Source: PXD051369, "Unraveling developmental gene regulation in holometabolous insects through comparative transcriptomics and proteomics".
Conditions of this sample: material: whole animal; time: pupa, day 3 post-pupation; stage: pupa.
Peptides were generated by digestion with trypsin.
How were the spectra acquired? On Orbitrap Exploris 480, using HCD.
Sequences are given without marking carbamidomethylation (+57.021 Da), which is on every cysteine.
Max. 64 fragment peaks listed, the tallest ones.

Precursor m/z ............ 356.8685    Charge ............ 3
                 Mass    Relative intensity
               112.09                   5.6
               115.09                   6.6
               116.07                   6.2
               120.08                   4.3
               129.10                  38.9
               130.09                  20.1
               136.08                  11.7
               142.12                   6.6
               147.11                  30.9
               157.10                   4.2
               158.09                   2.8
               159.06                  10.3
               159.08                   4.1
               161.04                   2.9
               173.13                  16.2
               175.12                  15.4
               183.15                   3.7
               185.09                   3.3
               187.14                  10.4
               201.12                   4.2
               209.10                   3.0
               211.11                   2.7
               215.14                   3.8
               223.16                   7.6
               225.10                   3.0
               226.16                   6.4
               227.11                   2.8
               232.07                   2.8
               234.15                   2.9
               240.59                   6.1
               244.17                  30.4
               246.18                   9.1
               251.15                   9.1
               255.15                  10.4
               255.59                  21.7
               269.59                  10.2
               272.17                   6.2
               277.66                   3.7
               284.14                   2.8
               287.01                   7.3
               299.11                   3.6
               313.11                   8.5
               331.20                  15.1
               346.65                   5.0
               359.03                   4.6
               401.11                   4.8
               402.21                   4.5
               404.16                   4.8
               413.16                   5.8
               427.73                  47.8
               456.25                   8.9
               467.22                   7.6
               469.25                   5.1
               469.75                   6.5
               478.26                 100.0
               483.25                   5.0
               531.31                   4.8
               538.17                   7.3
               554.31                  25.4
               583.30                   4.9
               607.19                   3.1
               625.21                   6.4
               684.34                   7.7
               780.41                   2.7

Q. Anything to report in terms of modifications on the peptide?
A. None to report.

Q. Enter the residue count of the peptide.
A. A total of 10 residues.

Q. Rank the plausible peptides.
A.
  ITGSRPANPR | almost certain, 99%

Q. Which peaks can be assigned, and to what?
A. 175.12 [y1], 272.17 [y2], 554.31 [y5], 277.66 [y5^2], 427.73 [y8^2], 478.26 [y9^2], 215.14 [b2], 158.09 [y1-NH3], 255.15 [y2-NH3], 469.25 [y9-H2O^2], 469.75 [y9-NH3^2], 187.14 [a2], 244.17 [a3], 159.08 [internal TG], 402.21 [internal TGSR], 112.09 [imm(R-NH3)]

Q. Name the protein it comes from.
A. Phenoloxidase-activating factor 2 (732952, Q1HPZ8), residues 156 to 165; number of other genes with the same peptide: 1.